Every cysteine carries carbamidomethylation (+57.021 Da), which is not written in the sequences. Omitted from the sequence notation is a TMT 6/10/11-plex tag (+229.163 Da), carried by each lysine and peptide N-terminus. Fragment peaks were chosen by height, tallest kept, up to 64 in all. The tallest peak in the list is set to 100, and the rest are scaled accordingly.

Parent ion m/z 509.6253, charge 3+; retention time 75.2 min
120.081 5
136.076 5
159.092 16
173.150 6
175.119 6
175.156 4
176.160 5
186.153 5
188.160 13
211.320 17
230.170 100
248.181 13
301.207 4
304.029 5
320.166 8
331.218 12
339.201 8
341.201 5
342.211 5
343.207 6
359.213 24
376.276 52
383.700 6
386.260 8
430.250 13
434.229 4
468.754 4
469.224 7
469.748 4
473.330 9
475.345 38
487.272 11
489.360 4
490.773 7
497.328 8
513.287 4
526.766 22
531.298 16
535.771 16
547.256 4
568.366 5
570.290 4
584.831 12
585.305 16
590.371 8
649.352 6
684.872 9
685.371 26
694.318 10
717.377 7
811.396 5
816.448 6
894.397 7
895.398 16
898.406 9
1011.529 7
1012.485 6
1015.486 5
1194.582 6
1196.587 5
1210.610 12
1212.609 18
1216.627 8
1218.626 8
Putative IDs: {"EATWVVDVK with a sodium ion in place of a proton (+21.982 Da); the site is not settled": "high"}
Protein: Sterol carrier protein 2 (Scp2, P32020)
Position in protein: 471-479
Observed mass: 1525.854 Da
Fragment assignments: 230.170 is whole tag; 376.276 is y_1+; 475.345 is y_2+; 359.213 is b_1+; 531.298 is b_3+; 159.092 is imm. W; 430.250 is b_2+; 584.831 is y_8++; 331.218 is a_1+; 717.377 is b_4+; 816.448 is b_5+; 513.287 is b_3-H2O+

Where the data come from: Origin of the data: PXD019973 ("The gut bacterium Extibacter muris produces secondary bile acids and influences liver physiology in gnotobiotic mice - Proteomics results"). The analysed material came from Mus musculus. Experimental condition: material: liver. Digest: trypsin. Acquired on Q Exactive HF.